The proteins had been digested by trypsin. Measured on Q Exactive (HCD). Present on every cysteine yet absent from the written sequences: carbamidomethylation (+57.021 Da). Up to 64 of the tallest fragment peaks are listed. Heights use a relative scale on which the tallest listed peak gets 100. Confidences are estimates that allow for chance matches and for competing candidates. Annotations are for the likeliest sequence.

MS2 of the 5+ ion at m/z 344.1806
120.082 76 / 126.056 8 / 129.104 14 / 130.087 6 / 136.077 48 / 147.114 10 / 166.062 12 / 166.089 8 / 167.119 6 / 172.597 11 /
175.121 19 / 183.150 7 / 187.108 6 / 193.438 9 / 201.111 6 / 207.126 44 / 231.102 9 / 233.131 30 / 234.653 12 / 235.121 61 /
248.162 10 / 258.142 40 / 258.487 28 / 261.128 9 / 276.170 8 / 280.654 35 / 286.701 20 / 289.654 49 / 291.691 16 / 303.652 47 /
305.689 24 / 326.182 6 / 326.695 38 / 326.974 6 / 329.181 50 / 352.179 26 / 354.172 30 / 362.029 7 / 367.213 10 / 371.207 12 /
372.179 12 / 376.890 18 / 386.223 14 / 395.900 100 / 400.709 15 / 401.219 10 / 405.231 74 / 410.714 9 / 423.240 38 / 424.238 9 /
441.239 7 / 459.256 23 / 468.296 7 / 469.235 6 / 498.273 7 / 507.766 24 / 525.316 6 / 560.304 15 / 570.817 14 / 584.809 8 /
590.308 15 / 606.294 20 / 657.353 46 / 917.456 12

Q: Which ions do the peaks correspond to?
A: y1 (175.121), y2 (276.170), y3 (423.240), y4 (560.304), y4 2+ (280.654), y5 (657.353), y5 2+ (329.181), y6 2+ (410.714), y8 2+ (507.766), b2 (235.121), b3 (372.179), b4 (469.235), b5 (606.294), b5 2+ (303.652), b6 2+ (352.179), b7 2+ (400.709), y3-H2O (405.231), a2 (207.126), a4 (441.239), internal PY-CO (233.131), internal PY (261.128), immonium F (120.082), immonium Y (136.077)

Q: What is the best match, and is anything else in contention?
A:
  HPHPHPPPYPHFTR, 99%

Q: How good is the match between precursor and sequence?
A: The theoretical value, m/z 344.1759, yields a relative error of +13.5 ppm.

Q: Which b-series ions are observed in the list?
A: b2, b3, b4, b5, b6 and b7.

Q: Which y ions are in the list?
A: y1, y2, y3, y4, y5, y6 and y8.

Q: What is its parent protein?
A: Scaffold attachment factor B2 (SAFB2, Q14151), residues 938 to 951.